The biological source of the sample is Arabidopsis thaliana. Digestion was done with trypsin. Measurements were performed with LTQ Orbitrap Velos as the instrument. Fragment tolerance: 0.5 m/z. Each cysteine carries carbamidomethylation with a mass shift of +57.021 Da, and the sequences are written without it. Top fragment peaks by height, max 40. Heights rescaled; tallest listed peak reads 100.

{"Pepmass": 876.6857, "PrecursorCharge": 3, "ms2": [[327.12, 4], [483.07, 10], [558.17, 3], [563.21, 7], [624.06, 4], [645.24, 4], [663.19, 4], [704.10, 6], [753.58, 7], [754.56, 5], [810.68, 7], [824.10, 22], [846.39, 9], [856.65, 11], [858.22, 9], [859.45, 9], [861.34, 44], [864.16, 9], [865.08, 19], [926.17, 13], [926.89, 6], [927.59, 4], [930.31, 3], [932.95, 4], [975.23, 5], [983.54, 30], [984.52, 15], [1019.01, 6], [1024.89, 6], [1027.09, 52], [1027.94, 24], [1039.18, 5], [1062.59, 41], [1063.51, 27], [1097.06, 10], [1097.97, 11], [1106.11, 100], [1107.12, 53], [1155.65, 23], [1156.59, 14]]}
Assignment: GTCVSASNCANVCHN[+0.9840]EGFVGGNCR (confidence 0.60); alternatively GTCVSASNCAN[+0.9840]VCHNEGFVGGNCR (confidence 0.25); alternatively GTCVSASNCANVCHNEGFVGGN[+0.9840]CR (confidence 0.05)
Species: Arabidopsis thaliana
Precursor neutral mass: 2627.035 Da
Explained peaks for the first candidate: y20^2 at 1106.11 | y18^2 at 1027.09 | y19^2 at 1062.59 | y17^2 at 983.54 | y21^2 at 1155.65 | y22^3 at 824.10 | y16^2 at 926.17 | y20-H2O^2 at 1097.06 | y15^2 at 846.39 | y5 at 563.21 | b7 at 663.19 | b6-H2O at 558.17